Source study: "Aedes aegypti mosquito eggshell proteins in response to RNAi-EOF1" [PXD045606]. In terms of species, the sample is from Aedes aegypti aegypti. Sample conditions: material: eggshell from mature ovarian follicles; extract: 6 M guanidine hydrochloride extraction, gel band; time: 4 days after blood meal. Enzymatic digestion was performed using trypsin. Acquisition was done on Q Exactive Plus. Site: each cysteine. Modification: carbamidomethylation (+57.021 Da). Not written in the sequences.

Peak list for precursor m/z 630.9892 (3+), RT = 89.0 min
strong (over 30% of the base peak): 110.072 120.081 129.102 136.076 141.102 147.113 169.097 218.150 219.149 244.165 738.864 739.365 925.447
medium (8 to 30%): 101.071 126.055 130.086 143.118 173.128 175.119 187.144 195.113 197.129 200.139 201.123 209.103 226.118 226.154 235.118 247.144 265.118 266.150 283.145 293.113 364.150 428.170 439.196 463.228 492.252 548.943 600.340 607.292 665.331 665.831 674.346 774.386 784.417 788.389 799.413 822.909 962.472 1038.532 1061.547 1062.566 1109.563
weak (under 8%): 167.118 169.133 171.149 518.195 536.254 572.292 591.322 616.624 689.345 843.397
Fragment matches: {"147.113": "y1+ +K", "244.165": "y2+ +P", "674.346": "y6+", "788.389": "y7+ +N", "925.447": "y8+ +H", "463.228": "y8++", "1038.532": "y9+ +I", "1109.563": "y10+ +A", "665.331": "y12++ +GY", "738.864": "y13++ +F", "774.386": "y14++ +A", "822.909": "y15++ +P", "548.943": "y15+++", "247.144": "b2+ +FV", "129.102": "y1-H2O+", "130.086": "y1-NH3+", "226.154": "y2-H2O+", "219.149": "a2+", "141.102": "internal PA-CO", "169.097": "internal PA", "169.133": "internal VP-CO", "197.129": "internal VP", "226.118": "internal QP", "439.196": "internal AFGY", "536.254": "internal PAFGY", "101.071": "imm. Q", "110.072": "imm. H", "120.081": "imm. F", "136.076": "imm. Y", "665.831": "y12++ isotope", "739.365": "y13++ isotope"}
Likeliest peptide: FVPAFGYAIHNSQSQPK
Confidence in the match: confident
Not ruled out: none close
Modifications: none | Molecular formula: C88H127N23O24 | Theoretical neutral mass: 1889.9424 Da | Cleavages seen: 11 of 16 | Measured neutral mass: 1889.946 Da | Order taken from the database: F1-V2, G6-Y7, S12-Q15